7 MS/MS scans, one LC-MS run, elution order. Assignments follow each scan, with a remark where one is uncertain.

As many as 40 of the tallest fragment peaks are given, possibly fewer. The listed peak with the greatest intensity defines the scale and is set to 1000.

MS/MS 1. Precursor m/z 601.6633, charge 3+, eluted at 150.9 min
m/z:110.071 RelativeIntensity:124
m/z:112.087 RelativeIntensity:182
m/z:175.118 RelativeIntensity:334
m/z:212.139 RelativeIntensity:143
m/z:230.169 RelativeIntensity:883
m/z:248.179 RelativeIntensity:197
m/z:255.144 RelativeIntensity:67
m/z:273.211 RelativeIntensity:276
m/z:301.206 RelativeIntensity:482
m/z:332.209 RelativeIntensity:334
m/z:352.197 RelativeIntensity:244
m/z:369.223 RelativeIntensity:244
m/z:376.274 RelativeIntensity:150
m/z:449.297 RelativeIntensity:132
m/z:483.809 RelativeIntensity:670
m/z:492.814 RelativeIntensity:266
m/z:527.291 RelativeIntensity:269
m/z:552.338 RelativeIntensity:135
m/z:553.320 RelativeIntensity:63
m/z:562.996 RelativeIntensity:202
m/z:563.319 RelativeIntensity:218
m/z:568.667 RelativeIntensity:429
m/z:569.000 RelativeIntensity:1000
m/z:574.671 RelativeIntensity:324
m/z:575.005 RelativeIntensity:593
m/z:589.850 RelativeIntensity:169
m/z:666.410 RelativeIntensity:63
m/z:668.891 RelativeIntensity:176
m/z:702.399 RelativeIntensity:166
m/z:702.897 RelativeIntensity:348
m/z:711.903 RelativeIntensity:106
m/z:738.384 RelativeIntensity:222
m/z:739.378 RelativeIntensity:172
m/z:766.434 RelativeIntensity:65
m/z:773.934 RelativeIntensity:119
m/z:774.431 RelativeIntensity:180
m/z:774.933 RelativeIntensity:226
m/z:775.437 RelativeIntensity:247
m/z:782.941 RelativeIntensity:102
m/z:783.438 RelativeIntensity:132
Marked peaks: [(175.118, "y1"), (369.223, "y3"), (527.291, "y5"), (738.384, "y7"), (301.206, "b1"), (449.297, "b5++"), (255.144, "y2-NH3"), (352.197, "y3-NH3"), (702.399, "y12-H3PO4++"), (483.809, "b6-H3PO4++"), (273.211, "a1"), (568.667, "p-H3PO4+++"), (112.087, "R-NH3 immonium"), (230.169, "tag ion"), (569.000, "p-H3PO4+++ 13C"), (702.897, "y12-H3PO4++ 13C")]
Match: [+229.1629]-APAK[+229.1629]AS[+79.9663]PNGTPPR isolated at M+1 - good, 85%; else other - speculative, 15%
Share of listed intensity explained: 57%
Protein: Cytoplasmic dynein 2 light intermediate chain 1 (D1BLIC, Q7XA07)
Observed mass: 1801.968 Da (M+1 peak)

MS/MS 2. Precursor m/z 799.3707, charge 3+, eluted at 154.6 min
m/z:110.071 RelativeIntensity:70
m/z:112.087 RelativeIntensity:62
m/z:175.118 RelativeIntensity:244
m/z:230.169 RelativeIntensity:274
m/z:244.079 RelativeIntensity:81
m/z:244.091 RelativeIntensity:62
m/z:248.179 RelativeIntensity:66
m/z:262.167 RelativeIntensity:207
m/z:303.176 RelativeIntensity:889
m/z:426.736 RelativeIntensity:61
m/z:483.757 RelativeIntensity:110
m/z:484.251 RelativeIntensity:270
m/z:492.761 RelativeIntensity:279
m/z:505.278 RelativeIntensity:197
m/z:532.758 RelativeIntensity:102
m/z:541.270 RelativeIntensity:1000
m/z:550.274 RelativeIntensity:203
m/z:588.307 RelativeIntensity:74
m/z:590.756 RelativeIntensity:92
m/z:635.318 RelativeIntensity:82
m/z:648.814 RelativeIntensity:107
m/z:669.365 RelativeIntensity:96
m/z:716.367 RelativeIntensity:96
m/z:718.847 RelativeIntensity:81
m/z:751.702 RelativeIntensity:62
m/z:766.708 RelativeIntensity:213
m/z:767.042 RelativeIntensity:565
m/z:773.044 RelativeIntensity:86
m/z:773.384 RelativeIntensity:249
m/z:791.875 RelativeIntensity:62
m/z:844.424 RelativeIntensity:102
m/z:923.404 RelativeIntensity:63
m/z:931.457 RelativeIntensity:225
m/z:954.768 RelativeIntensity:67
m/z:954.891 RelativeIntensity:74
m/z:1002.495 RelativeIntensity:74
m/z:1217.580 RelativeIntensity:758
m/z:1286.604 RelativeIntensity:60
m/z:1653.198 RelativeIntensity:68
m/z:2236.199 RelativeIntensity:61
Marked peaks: [(175.118, "y1"), (303.176, "y3"), (588.307, "y6"), (716.367, "y8"), (773.384, "y9"), (844.424, "y10"), (931.457, "y11"), (1002.495, "y12"), (1217.580, "y15"), (262.167, "b2++"), (669.365, "b3-NH3"), (426.736, "b5-H3PO4++"), (483.757, "b6-H3PO4++"), (541.270, "b7-H3PO4++"), (648.814, "b10-H3PO4++"), (791.875, "b14-H3PO4++"), (766.708, "p-H3PO4+++"), (244.091, "int DAG"), (110.071, "H immonium"), (112.087, "R-NH3 immonium"), (230.169, "tag ion"), (767.042, "p-H3PO4+++ 13C")]
Match: [+229.1629]-HRYPS[+79.9663]NN[+0.9840]GSAASAGGAGLDAGR - good, 90%
Share of listed intensity explained: 74%
Protein: AAA+ ATPase domain-containing protein (CHLRE_06g265950v5, A0A2K3DN16)
Observed mass: 2395.090 Da

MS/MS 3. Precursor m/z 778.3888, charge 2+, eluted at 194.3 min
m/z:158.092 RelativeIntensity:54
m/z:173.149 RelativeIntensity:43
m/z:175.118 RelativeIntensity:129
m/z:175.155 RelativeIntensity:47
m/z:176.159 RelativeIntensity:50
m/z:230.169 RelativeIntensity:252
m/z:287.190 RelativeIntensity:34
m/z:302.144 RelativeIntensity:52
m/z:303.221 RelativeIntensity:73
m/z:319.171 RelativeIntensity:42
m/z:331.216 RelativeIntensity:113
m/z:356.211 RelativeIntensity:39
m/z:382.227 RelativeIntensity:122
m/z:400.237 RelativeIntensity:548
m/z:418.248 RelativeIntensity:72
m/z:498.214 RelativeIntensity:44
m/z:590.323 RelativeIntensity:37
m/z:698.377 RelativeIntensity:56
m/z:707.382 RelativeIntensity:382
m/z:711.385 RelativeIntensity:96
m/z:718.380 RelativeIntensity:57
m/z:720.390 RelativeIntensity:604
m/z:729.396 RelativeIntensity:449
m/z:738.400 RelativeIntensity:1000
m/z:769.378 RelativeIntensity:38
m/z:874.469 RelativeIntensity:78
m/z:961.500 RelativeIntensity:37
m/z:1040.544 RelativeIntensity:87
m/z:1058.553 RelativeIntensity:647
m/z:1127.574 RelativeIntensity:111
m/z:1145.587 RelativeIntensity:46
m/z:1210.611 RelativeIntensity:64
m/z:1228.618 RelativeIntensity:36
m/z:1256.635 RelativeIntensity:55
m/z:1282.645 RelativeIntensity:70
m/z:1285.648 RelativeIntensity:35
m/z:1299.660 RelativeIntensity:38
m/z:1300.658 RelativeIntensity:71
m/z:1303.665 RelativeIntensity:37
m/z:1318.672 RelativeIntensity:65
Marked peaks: [(175.118, "y1"), (319.171, "y3"), (590.323, "y6"), (718.380, "y7"), (874.469, "y9"), (961.500, "y10"), (1058.553, "y11"), (331.216, "b1"), (498.214, "b2"), (158.092, "y1-NH3"), (302.144, "y3-NH3"), (1040.544, "y11-H2O"), (1127.574, "y12-H3PO4"), (400.237, "b2-H3PO4"), (303.221, "a1"), (729.396, "p-H3PO4++"), (769.378, "p-H2O++"), (230.169, "tag ion")]
Match: [+229.1629]-TS[+79.9663]PSGVQASIGSR - firm, 98%
Share of listed intensity explained: 48%
Protein: Uncharacterized protein (CHLRE_01g009500v5, A0A2K3E5B6)
Observed mass: 1554.763 Da

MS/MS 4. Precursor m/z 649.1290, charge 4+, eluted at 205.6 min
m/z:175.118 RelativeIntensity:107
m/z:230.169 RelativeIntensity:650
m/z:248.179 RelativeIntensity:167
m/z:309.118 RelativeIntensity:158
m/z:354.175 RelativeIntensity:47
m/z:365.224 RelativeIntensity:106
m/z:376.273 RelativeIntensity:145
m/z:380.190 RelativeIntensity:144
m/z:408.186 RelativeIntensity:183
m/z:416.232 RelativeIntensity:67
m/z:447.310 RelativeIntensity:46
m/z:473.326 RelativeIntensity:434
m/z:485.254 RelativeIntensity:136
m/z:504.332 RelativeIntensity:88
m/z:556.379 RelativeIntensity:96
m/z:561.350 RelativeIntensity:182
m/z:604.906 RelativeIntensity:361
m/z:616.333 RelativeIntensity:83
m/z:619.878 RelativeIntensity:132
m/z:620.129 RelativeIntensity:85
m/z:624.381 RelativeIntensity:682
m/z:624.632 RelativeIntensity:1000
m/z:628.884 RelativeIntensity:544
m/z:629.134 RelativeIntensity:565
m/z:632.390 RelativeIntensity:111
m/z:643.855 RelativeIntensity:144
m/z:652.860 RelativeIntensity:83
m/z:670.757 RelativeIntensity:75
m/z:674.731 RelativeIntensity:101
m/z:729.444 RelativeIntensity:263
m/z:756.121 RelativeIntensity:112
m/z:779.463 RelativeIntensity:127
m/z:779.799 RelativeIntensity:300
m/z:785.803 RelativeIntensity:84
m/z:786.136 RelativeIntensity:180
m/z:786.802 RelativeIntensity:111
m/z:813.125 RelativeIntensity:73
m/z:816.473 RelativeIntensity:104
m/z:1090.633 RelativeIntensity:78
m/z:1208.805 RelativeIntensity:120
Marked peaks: [(376.273, "y1"), (473.326, "y2"), (556.379, "y6++"), (1208.805, "y7"), (604.906, "y7++"), (670.757, "y14+++"), (416.232, "b2"), (485.254, "b3-H3PO4"), (643.855, "b10-H3PO4++"), (624.381, "p-H3PO4++++"), (230.169, "tag ion"), (624.632, "p-H3PO4++++ 13C")]
Match: [+229.1629]-EGS[+79.9663]TGGAGTK[+229.1629]PPALK[+229.1629]PK[+229.1629] isolated at M+1 - fair, 65%; else [+229.1629]-EGST[+79.9663]GGAGTK[+229.1629]PPALK[+229.1629]PK[+229.1629] isolated at M+1 - speculative, 20%; else [+229.1629]-EGSTGGAGT[+79.9663]K[+229.1629]PPALK[+229.1629]PK[+229.1629] isolated at M+1 - speculative, 5%
The fragments leave the site open.
Protein: Uncharacterized protein (CHLRE_16g680342v5, A0A2K3CVY4)
Observed mass: 2592.487 Da (M+1 peak)

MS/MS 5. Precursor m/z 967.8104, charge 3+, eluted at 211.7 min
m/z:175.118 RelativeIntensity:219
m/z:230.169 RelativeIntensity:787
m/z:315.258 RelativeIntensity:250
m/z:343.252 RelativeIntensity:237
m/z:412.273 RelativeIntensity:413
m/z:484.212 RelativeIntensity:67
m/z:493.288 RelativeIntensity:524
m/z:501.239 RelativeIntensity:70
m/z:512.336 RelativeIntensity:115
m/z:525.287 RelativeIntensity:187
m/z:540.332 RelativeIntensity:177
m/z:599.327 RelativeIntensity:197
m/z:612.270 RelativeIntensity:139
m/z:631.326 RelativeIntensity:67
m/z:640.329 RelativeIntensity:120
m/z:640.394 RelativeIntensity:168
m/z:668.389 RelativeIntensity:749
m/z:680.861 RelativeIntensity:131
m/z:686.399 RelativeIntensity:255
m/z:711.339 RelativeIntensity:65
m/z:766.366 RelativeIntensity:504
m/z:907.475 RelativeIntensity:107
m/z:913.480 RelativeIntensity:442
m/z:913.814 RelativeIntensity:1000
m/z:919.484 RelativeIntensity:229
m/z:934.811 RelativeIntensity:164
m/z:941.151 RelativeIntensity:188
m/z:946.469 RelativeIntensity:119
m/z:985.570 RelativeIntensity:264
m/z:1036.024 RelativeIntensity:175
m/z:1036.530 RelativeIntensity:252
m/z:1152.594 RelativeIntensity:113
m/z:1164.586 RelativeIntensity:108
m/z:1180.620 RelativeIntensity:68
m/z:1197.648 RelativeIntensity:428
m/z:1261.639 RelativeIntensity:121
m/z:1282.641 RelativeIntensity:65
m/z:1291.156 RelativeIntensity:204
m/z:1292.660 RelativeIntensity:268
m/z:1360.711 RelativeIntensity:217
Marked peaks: [(175.118, "y1"), (525.287, "y6++"), (1164.586, "y7"), (1261.639, "y8"), (631.326, "y8++"), (343.252, "b1"), (766.366, "b5"), (985.570, "y6-CH4SO"), (493.288, "y6-CH4SO++"), (1197.648, "y8-CH4SO"), (599.327, "y8-CH4SO++"), (1360.711, "y9-CH4SO"), (412.273, "b2-H3PO4"), (540.332, "b4-H3PO4"), (668.389, "b5-H3PO4"), (315.258, "a1"), (934.811, "p-H3PO4+++"), (484.212, "int PGSGAN"), (230.169, "tag ion")]
Match: [+229.1629]-IS[+79.9663]GAQPGSGANQVYPDK[+229.1629]QNM[+15.9949]QR isolated at M+1 - good, 85%; else other - speculative, 15%
Share of listed intensity explained: 57%
Protein: Uncharacterized protein (CHLRE_06g263200v5, A0A2K3DMU7)
Observed mass: 2900.409 Da (M+1 peak)

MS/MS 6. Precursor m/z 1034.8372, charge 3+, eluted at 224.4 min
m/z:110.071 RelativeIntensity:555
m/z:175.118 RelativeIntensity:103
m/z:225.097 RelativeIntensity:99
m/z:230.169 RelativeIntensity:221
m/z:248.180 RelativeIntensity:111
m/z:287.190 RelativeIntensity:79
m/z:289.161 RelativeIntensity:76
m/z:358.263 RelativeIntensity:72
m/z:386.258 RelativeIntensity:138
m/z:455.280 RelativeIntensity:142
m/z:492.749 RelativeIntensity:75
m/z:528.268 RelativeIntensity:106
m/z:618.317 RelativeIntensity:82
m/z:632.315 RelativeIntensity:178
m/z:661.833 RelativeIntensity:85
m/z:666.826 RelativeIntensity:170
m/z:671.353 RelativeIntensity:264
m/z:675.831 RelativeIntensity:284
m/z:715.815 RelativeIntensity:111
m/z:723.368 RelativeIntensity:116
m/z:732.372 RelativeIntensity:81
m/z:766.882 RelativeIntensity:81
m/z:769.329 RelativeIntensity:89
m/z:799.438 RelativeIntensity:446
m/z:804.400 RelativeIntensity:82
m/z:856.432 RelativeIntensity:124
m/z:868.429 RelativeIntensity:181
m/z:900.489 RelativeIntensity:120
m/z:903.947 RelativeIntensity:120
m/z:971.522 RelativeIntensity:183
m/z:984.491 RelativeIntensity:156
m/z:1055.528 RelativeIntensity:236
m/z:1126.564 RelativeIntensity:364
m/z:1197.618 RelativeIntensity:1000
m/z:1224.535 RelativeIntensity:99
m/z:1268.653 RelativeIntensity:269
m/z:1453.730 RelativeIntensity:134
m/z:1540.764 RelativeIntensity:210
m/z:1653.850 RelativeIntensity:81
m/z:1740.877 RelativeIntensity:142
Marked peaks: [(175.118, "y1"), (289.161, "y3"), (799.438, "y9"), (900.489, "y10"), (971.522, "y11"), (1197.618, "y13"), (1268.653, "y14"), (1453.730, "y16"), (1540.764, "y17"), (1653.850, "y18"), (1740.877, "y19"), (287.190, "b1"), (386.258, "b2"), (769.329, "b5"), (1224.535, "b10"), (455.280, "b3-H3PO4"), (671.353, "b5-H3PO4"), (856.432, "b7-H3PO4"), (984.491, "b8-H3PO4"), (1055.528, "b9-H3PO4"), (1126.564, "b10-H3PO4"), (632.315, "b11-H3PO4++"), (675.831, "b12-H3PO4++"), (715.815, "b12-H2O++"), (732.372, "b13-H3PO4++"), (804.400, "b15-H3PO4++"), (868.429, "b16-H3PO4++"), (903.947, "b17-H3PO4++"), (358.263, "a2"), (225.097, "int HS"), (110.071, "H immonium"), (230.169, "tag ion")]
Match: [+229.1629]-GVS[+79.9663]TDGQQAAHSLSGQAPEATPAAATVGGR isolated at M+1 - good, 95%; else [+229.1629]-GVST[+79.9663]DGQQAAHSLSGQAPEATPAAATVGGR isolated at M+1 - speculative, 5%
The fragments leave the site open.
Share of listed intensity explained: 89%
Protein: EF-hand domain-containing protein (CHLRE_07g314800v5, A0A2K3DIL5)
Observed mass: 3101.490 Da (M+1 peak)

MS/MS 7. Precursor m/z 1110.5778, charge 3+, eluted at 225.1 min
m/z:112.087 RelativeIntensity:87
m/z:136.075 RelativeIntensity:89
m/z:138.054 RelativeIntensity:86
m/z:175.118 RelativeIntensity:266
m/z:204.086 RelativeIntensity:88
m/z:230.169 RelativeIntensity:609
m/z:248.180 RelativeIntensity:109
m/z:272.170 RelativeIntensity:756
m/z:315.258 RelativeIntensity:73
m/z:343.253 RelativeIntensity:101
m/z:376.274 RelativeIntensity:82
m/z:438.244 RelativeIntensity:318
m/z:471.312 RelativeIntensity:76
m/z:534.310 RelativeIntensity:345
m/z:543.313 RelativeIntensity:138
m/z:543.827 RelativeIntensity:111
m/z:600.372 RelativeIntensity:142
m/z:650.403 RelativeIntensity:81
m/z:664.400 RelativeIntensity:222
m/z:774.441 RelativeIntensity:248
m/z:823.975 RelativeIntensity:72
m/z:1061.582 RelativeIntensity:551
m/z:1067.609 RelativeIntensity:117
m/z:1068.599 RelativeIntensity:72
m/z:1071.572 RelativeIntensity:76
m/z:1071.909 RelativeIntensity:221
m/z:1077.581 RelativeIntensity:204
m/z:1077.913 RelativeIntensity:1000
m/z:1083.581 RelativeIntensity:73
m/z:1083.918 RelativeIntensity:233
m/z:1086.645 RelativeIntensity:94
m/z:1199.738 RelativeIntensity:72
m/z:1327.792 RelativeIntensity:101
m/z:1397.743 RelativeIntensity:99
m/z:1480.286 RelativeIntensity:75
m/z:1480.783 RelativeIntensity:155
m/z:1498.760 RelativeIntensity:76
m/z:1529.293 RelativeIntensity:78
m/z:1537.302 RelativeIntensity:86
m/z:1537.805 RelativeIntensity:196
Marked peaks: [(175.118, "y1"), (272.170, "y2"), (343.253, "b1"), (471.312, "b2"), (1086.645, "b5"), (543.827, "b5++"), (1199.738, "b6"), (600.372, "b6++"), (1327.792, "b7"), (664.400, "b7++"), (774.441, "b9++"), (823.975, "b10++"), (438.244, "y4-H3PO4"), (1067.609, "y8-H3PO4"), (534.310, "y8-H3PO4++"), (1480.286, "b21-H3PO4++"), (315.258, "a1"), (1077.581, "p-H3PO4+++"), (112.087, "R-NH3 immonium"), (136.075, "Y immonium"), (230.169, "tag ion"), (1077.913, "p-H3PO4+++ 13C"), (1480.783, "b21-H3PO4++ 13C")]
Match: [+229.1629]-IQK[+229.1629]EELQYGVSNSNDGTNK[+229.1629]PS[+79.9663]PR isolated at M+1 - good, 85%; else [+229.1629]-IQK[+229.1629]EELQYGVSNSN[+0.9840]DGTNK[+229.1629]PS[+79.9663]PR - speculative, 5%
Deamidation and a 13C precursor both add about 1 Da.
Share of listed intensity explained: 69%
Protein: Uncharacterized protein (CHLRE_11g468850v5, A0A2K3D882)
Observed mass: 3328.712 Da (M+1 peak)

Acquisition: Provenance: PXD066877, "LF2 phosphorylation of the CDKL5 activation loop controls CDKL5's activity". The sample is from Chlamydomonas reinhardtii. The sample: method: TMT 6-plex, Q Exactive Plus. Digestion: trypsin. Fragmentation used: HCD.